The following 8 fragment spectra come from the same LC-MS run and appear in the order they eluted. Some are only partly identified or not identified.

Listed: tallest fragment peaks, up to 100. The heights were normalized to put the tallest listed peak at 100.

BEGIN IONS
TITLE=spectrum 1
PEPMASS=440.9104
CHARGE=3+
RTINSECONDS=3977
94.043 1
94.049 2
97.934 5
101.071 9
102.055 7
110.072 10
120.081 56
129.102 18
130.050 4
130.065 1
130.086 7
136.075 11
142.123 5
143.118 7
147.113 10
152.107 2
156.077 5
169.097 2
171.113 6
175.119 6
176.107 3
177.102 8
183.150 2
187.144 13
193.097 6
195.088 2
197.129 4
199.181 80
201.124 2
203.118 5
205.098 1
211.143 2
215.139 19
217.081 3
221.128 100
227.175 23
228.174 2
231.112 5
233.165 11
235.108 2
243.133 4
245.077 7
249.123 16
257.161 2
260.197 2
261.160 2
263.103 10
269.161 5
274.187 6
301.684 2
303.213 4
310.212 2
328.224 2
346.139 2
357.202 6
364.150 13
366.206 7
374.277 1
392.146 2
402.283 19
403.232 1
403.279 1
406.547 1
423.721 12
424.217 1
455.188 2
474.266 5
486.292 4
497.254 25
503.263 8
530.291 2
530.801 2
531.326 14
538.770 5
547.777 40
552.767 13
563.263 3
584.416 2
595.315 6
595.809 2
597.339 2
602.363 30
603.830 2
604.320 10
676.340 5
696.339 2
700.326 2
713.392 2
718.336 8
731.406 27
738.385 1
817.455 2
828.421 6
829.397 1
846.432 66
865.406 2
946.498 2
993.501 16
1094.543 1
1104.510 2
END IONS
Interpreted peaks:
ion	m/z
y(1) +K	147.11
y(2) +R	303.21
y(3) +V	402.28
y(4) +E	531.33
y(5) +A	602.36
y(5)++	301.68
y(6) +E	731.41
y(6)++	366.21
y(7) +D	846.43
y(7)++	423.72
y(8) +F	993.50
y(8)++	497.25
y(9) +T	1094.54
y(9)++	547.78
y(10)++ +L	604.32
b(2) +LL	227.18
b(3) +T	328.22
y(1)-H2O	129.10
y(1)-NH3	130.09
y(4)-H2O++	257.16
y(6)-H2O	713.39
y(6)-H2O++	357.20
y(7)-H2O	828.42
y(7)-NH3	829.40
y(9)-H2O++	538.77
y(10)-H2O++	595.32
y(10)-NH3++	595.81
b(3)-H2O	310.21
a(2)	199.18
int LT-CO	187.14
int LT-H2O	197.13
int LT	215.14
int DE-CO	217.08
int TF-CO	221.13
int TF-H2O	231.11
int FD-CO	235.11
int DE	245.08
int TF	249.12
int FD	263.10
int TFD-H2O	346.14
int TFD	364.15
int FDE	392.15
E immonium	102.06
F immonium	120.08
Proposed peptide: LLTFDEAEVRK
P(correct): 0.99
Next best: none found

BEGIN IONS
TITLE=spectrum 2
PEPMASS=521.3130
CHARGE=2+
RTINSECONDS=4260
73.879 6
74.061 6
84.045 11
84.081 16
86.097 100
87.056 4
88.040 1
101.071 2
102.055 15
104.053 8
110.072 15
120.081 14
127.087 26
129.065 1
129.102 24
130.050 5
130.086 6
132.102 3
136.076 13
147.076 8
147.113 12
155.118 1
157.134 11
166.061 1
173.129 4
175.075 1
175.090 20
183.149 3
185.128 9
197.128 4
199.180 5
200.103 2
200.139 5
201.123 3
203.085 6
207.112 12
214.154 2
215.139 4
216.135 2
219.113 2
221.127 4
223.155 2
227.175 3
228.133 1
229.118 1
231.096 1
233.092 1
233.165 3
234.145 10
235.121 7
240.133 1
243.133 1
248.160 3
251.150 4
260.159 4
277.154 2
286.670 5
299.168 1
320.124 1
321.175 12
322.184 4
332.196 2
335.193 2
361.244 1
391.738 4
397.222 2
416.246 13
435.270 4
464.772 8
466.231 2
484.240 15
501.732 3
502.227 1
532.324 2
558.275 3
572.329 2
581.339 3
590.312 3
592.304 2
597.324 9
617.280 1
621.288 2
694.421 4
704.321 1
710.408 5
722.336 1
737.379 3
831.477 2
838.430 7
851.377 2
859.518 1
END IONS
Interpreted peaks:
ion	m/z
y(1) +Q	147.08
y(2) +L	260.16
y(3) +H	397.22
y(5) +AI	581.34
y(6) +L	694.42
y(7) +H	831.48
y(7)++	416.25
y(8)++ +P	464.77
b(5)	532.32
b(7)++ +IH	391.74
y(1)-H2O	129.07
y(1)-NH3	130.05
y(2)-NH3	243.13
a(2)	183.15
int HLA	322.18
int HLAI	435.27
Q-NH3 immonium	84.05
L/I immonium	86.10
Q immonium	101.07
H immonium	110.07
Proposed peptide: IPHLAIHLQ
P(correct): 0.95
Next best: none found

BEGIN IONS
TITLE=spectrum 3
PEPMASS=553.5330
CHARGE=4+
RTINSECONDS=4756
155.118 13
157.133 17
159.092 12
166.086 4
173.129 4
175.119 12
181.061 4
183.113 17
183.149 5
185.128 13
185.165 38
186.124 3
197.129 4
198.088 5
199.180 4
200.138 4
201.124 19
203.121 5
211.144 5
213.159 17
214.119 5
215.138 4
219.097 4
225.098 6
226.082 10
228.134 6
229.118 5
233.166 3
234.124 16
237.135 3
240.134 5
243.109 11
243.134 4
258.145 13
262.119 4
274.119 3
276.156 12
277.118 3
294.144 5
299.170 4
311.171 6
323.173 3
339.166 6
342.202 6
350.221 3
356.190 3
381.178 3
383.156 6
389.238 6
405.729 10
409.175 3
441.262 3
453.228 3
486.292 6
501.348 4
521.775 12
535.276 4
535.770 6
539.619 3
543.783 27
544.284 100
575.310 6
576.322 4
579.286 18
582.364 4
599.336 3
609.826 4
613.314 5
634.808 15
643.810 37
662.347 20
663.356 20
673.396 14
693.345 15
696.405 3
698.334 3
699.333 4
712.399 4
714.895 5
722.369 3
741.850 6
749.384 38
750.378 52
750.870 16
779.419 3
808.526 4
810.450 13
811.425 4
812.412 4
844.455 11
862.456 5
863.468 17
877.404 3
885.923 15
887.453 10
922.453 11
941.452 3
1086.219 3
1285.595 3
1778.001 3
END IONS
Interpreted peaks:
ion	m/z
y(1) +R	175.12
y(4) +VVK	501.35
y(6) +GD	673.40
y(7) +H	810.45
y(7)++	405.73
y(9)++ +MT	521.78
y(10)++ +D	579.29
y(11)++ +E	643.81
y(12)++ +V	693.35
y(16)++	885.92
b(2) +VI	213.16
b(3) +E	342.20
b(6) +VN[+0.9840]G	613.31
y(11)-H2O++	634.81
y(13)-NH3++	741.85
y(16)-NH3++	877.40
a(2)	185.17
Proposed peptide: VIEVN[+0.9840]GVNVEDMTHGDVVKR
P(correct): 0.95
Next best: none found

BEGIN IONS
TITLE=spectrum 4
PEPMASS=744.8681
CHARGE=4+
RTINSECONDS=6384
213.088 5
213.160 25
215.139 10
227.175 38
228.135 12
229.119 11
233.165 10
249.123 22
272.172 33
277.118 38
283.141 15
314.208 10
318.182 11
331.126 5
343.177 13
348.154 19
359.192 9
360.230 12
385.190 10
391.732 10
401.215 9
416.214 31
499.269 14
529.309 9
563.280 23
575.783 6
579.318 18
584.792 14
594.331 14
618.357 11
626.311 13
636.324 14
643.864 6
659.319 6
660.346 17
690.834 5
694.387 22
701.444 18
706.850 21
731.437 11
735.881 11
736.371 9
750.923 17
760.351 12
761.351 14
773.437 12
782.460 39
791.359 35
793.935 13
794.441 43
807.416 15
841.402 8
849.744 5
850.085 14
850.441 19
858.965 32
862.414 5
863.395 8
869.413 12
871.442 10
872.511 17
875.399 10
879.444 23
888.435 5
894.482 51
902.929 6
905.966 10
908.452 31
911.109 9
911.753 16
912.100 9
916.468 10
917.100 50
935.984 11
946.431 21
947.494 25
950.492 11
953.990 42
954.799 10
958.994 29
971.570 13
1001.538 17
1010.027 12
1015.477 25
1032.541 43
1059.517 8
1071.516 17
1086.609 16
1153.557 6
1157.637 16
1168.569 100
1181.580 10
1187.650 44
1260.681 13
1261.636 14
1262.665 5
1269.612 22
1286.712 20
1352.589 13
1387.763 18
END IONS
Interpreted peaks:
ion	m/z
y(3) +PDK	359.19
y(4) +G	416.21
y(5) +F	563.28
y(7) +IM	807.42
y(8) +T	908.45
y(9) +Y	1071.52
y(10) +P	1168.57
y(10)++	584.79
y(11) +T	1269.61
y(18)++	1015.48
y(21)++ +GFK	1181.58
y(23)+++ +GQ	849.74
y(25)+++ +SD	917.10
y(26)+++ +L	954.80
b(2) +LL	227.18
b(3) +S	314.21
y(10)-H2O++	575.78
y(11)-H2O++	626.31
y(23)+++ M+1	850.09
Proposed peptide: LLSDGQGFKPESFGDKTPYTIMFGPDK picked at isotope +1
P(correct): 0.98
Next best: none found

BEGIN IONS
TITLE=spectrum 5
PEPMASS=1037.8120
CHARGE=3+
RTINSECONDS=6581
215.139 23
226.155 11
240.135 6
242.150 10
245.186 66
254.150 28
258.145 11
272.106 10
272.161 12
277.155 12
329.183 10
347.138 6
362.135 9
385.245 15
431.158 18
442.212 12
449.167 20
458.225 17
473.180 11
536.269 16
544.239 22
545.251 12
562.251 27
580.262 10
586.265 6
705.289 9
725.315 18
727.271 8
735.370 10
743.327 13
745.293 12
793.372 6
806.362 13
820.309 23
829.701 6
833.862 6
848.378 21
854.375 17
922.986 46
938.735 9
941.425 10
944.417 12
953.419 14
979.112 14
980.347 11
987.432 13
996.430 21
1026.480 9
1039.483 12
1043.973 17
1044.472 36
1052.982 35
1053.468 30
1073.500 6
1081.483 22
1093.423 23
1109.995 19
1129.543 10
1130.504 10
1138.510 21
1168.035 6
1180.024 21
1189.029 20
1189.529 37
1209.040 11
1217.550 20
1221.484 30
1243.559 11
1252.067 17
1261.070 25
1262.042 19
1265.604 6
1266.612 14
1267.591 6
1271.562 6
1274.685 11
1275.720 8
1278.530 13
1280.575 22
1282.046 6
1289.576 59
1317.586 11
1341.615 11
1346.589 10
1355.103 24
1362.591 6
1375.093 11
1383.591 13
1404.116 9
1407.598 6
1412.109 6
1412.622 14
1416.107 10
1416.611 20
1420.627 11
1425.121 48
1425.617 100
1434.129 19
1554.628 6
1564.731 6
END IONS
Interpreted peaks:
ion	m/z
y(2) +LL	245.19
y(8)	735.37
b(2) +KE	258.15
b(3) +A	329.18
b(4) +E	458.23
b(5) +S	545.25
b(6) +C[+57.0215]	705.29
b(7) +D	820.31
b(8) +C[+57.0215]	980.35
b(9) +I	1093.42
b(10) +Q	1221.48
b(11) +G	1278.53
b(14)++ +FQL	833.86
b(17)++ +THS	996.43
b(18)++ +L	1052.98
b(19)++ +G	1081.48
b(20)++ +G	1110.00
b(21)++ +G	1138.51
b(22)++ +T	1189.03
b(23)++ +G	1217.55
b(24)++ +S	1261.07
b(25)++ +G	1289.58
b(26)++ +M	1355.10
b(27)++ +G	1383.59
b(28)++ +T	1434.13
y(4)-H2O	385.25
b(2)-H2O	240.14
b(16)-NH3++	944.42
b(17)-H2O++	987.43
b(18)-H2O++	1043.97
b(18)-NH3++	1044.47
b(22)-H2O++	1180.02
b(23)-NH3++	1209.04
b(24)-H2O++	1252.07
b(25)-H2O++	1280.58
b(26)-NH3++	1346.59
b(27)-NH3++	1375.09
b(28)-H2O++	1425.12
b(28)-NH3++	1425.62
int LT	215.14
int IQ	242.15
int GTL-H2O	254.15
int GTL	272.16
int GMGT	347.14
b(22)++ M+1	1189.53
Proposed peptide: KEAESC[+57.0215]DC[+57.0215]IQGFQLTHSLGGGTGSGMGTLL
P(correct): 0.50
Next best: KEAESC[+57.0215]DC[+57.0215]LQGFQLTHSLGGGTGSGMGTLL (confidence 0.50)
These differ only by I and L, which have the same mass.

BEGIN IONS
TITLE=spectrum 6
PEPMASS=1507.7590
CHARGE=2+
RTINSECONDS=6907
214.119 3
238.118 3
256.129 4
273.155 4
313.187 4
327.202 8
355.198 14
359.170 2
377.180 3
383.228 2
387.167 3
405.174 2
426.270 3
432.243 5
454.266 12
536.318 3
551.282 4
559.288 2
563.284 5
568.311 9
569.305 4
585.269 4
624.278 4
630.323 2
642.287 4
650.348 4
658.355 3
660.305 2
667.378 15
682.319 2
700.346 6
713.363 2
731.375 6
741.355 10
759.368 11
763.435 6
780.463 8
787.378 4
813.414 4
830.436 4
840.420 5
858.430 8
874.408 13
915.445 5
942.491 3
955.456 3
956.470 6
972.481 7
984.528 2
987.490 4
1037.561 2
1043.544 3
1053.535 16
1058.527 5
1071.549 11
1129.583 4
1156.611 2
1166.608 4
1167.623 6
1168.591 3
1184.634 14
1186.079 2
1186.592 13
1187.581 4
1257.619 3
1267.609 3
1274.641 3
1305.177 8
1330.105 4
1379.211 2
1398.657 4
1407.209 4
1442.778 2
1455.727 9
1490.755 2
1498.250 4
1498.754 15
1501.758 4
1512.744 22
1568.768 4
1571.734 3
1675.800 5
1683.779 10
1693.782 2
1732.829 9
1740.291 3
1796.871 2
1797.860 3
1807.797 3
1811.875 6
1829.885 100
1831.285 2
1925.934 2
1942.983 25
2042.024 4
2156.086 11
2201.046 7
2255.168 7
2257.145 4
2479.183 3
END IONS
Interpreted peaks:
ion	m/z
y(4)	432.24
y(5) +M	563.28
y(6) +H	700.35
y(7) +S	787.38
y(8) +S	874.41
y(9) +I	987.49
y(10) +A	1058.53
y(11) +A	1129.58
y(12) +G	1186.59
y(13) +A	1257.62
y(15) +PT	1455.73
y(16) +G	1512.74
y(17) +Y	1675.80
y(18) +G	1732.83
y(19) +P	1829.89
y(19)++	915.45
y(20) +L	1942.98
y(21) +V	2042.02
y(22) +N	2156.09
y(23) +V	2255.17
y(27)++	1305.18
y(29)++ +GF	1407.21
b(4)	405.17
b(7) +PTG	660.31
b(8) +V	759.37
b(9) +V	858.43
b(10) +N	972.48
b(11) +V	1071.55
b(12) +L	1184.63
b(15) +PGY	1501.76
y(12)-H2O	1168.59
y(19)-H2O	1811.88
y(20)-NH3	1925.93
b(4)-H2O	387.17
b(6)-H2O	585.27
b(7)-H2O	642.29
b(8)-H2O	741.36
b(9)-H2O	840.42
b(10)-NH3	955.46
b(11)-H2O	1053.54
b(12)-H2O	1166.61
b(12)-NH3	1167.62
a(4)	377.18
a(8)	731.38
a(9)	830.44
precursor-H2O++	1498.25
precursor-NH3++	1498.75
int VN	214.12
int PTG-H2O	238.12
int PTG	256.13
int VVN	313.19
int NVL	327.20
int PTGV	355.20
int VNVL	426.27
int PTGVV	454.27
int PTGVVN	568.31
Proposed peptide: EAGFPTGVVNVLPGYGPTAGAAISSHMGIDK picked at isotope +1
P(correct): 0.99
Next best: none found

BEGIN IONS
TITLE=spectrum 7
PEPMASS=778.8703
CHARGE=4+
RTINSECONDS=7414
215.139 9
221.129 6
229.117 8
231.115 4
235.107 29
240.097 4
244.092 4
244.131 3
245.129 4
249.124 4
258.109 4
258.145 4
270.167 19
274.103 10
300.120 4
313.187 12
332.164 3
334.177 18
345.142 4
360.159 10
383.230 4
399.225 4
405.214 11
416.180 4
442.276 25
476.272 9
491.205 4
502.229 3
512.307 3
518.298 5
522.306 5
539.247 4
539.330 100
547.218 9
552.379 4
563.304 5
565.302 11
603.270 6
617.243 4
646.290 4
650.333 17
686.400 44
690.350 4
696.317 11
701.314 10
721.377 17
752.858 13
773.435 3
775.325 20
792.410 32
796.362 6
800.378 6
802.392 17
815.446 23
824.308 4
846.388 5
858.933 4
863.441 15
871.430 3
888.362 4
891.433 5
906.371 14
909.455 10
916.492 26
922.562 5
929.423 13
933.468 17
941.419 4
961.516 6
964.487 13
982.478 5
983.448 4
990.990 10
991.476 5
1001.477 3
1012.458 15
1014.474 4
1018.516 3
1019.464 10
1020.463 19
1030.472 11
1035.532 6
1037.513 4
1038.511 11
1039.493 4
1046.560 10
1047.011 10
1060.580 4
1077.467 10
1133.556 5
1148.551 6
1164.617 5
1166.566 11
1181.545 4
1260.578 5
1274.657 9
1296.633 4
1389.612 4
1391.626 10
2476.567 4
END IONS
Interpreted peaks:
ion	m/z
y(4)	442.28
y(5) +P	539.33
y(5)++	270.17
y(6) +F	686.40
y(7) +E	815.45
y(8) +T	916.49
y(10) +TF	1164.62
y(18)++	1047.01
b(3) +TGD	274.10
b(4) +A	345.14
b(5) +A	416.18
b(6) +M	547.22
b(7) +V	646.29
b(8) +E	775.33
b(9) +M	906.37
b(10) +I	1019.46
y(5)-NH3	522.31
y(7)-H2O++	399.23
y(18)-NH3++	1038.51
b(9)-H2O	888.36
int GDA	244.09
int DAA	258.11
int PSK	313.19
int MVE	360.16
int PMC[+57.0215]VE	617.24
int PSKPMC[+57.0215]	701.31
b(10) M+1	1020.46
Proposed peptide: TGDAAMVEMIPSKPMC[+57.0215]VETFTEFPPLGR picked at isotope +1
P(correct): 0.99
Next best: none found

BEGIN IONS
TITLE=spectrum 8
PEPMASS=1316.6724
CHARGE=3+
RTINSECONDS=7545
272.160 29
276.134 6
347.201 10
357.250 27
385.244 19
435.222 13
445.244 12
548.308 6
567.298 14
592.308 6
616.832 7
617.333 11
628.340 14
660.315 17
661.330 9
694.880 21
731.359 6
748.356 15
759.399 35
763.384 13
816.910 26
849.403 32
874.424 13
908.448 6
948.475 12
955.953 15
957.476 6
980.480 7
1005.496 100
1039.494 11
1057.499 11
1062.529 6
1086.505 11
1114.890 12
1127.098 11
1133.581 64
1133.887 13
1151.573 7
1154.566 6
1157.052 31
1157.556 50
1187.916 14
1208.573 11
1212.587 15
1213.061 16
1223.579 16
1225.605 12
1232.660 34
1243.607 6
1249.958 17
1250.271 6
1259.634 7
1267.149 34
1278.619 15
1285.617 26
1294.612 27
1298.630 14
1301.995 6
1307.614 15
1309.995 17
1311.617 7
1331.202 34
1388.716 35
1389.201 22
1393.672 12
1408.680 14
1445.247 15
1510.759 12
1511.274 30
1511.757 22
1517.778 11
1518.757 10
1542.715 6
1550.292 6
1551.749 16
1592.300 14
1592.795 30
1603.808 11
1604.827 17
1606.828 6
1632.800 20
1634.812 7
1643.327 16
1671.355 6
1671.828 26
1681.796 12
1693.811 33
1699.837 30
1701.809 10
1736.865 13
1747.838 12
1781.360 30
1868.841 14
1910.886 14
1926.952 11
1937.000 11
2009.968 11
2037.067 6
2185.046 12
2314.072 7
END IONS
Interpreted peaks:
ion	m/z
y(3) +TAR	347.20
y(6) +QGE	661.33
y(7) +S	748.36
y(8) +T	849.40
y(9) +V	948.48
y(10) +G	1005.50
y(11) +K	1133.58
y(11)++	567.30
y(12) +V	1232.66
y(12)++	616.83
y(14)++ +GV	694.88
y(15) +E	1517.78
y(15)++	759.40
y(16) +D	1632.80
y(16)++	816.91
y(17) +D	1747.84
y(17)++	874.42
y(18) +Y	1910.89
y(18)++	955.95
y(19) +V	2009.97
y(24)++	1267.15
y(25)++ +K	1331.20
y(26)++ +D	1388.72
y(27)++ +L	1445.25
y(29)++ +YM	1592.30
y(31)++ +GT	1671.36
y(32)++ +G	1699.84
y(33)++ +Y	1781.36
y(34)+++ +I	1225.61
b(3) +LSA	272.16
b(4) +I	385.24
b(5) +Y	548.31
b(8) +GGT	763.38
b(10) +YM	1057.50
b(12) +LD	1285.62
b(14) +KP	1510.76
b(18)	1937.00
b(31)++	1643.33
b(9)-H2O	908.45
b(10)-H2O	1039.49
b(15)-NH3	1606.83
b(31)-NH3++	1634.81
a(4)	357.25
precursor-H2O+++	1310.00
int SAIY	435.22
y(12)++ M+1	617.33
b(14) M+1	1511.76
y(29)++ M+1	1592.80
Proposed peptide: LSAIYGGTYMLDKPIEAIVYDDEGVVKGVTSQGETAR picked at isotope +2
P(correct): 0.99
Next best: none found

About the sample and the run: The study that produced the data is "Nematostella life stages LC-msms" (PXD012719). Species: Nematostella vectensis. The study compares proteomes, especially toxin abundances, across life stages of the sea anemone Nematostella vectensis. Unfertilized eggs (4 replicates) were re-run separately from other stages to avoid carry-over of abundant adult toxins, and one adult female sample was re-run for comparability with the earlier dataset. Proteins were proteolysed with trypsin. The spectra come from Q Exactive, and fragmentation was by HCD.